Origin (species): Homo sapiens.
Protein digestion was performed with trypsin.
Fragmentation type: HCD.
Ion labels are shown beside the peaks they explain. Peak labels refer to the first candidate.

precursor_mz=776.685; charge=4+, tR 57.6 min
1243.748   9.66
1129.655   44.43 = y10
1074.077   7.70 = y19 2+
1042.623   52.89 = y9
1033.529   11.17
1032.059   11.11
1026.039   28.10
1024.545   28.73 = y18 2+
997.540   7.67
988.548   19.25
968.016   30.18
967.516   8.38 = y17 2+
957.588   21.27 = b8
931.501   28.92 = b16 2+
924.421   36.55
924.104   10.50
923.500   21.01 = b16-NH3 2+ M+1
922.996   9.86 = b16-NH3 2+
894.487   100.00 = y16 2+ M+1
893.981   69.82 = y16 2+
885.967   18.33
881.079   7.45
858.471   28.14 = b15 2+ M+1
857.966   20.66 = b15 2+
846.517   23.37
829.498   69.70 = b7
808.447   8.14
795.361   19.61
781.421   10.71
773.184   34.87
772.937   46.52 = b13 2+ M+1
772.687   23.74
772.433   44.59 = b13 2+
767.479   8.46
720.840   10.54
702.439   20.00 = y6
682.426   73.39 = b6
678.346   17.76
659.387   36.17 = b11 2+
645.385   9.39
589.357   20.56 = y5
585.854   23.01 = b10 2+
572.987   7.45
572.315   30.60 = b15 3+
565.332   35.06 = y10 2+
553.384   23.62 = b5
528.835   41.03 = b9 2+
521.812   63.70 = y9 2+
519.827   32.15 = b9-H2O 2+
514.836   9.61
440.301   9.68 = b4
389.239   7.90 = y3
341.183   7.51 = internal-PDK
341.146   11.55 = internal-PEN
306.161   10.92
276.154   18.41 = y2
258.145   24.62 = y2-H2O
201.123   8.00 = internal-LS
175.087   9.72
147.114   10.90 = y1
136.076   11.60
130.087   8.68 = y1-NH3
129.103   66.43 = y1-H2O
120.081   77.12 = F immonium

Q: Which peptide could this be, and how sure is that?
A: GRLIIEFKVNFPENGFLSPDKLSLLEK (99%)

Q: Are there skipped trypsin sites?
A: Total missed: 3 (after R2, K8 and K21).

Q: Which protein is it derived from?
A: DnaJ homolog subfamily A member 1 (DNAJA1, P31689), residues 318 to 344.

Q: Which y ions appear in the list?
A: y1, y2, y3, y5, y6, y9, y10, y16, y17, y18 and y19.

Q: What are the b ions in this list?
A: b4, b5, b6, b7, b8, b9, b10, b11, b13, b15 and b16.